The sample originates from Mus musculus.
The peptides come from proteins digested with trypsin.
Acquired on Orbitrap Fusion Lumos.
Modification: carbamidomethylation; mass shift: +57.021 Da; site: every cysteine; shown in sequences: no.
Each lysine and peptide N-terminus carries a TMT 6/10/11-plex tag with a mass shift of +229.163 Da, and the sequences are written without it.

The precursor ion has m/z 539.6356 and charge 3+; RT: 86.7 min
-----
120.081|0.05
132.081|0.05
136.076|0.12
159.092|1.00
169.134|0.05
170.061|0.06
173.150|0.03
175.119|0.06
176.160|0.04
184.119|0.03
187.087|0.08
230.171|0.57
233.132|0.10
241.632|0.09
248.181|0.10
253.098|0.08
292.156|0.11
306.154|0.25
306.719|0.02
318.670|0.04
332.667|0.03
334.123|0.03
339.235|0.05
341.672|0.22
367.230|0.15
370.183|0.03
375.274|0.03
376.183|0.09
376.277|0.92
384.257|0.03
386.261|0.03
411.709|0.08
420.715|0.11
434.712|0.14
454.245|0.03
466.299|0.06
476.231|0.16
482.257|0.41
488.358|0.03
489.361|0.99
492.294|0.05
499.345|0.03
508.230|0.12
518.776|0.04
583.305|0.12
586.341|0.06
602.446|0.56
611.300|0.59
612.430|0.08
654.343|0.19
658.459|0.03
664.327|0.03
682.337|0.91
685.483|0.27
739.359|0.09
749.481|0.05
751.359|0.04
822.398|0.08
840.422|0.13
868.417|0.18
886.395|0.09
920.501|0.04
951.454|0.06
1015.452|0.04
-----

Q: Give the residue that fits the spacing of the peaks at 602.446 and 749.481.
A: Observed 147.035, residue mass 147.035, matched to methionine (M) with oxidation.

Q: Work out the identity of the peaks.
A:
ion	m/z
y1 +K	376.28
y2 +L	489.36
y3 +I	602.45
y4 +M[Oxidation]	749.48
b1 +H	367.23
b1++	184.12
b2 +D	482.26
b2++	241.63
b3 +E	611.30
b3++	306.15
b4 +A	682.34
b4++	341.67
b5 +W	868.42
b5++	434.71
b6 +M[Oxidation]	1015.45
b6++	508.23
y4-CH4SO	685.48
b4-H2O	664.33
b4-H2O++	332.67
b6-CH4SO	951.45
a1	339.24
a3	583.31
a4	654.34
a5	840.42
internal WM[Oxidation]	334.12
W immonium	159.09
cleaved tag	230.17

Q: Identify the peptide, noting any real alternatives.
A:
1. HDEAWM[Oxidation]ILK 99%

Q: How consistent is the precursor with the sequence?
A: With a calculated m/z of 539.6339, the error comes to +3.2 ppm.

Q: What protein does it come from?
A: Synaptic vesicle glycoprotein 2B (Sv2b, Q8BG39), residues 310 to 318; it is shared, with other genes numbering 1.

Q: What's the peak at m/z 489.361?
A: What appears at m/z 489.361 is y2, namely the last 2 residues (LK), charge 1+.

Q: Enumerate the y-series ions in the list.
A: y1, y2, y3 and y4.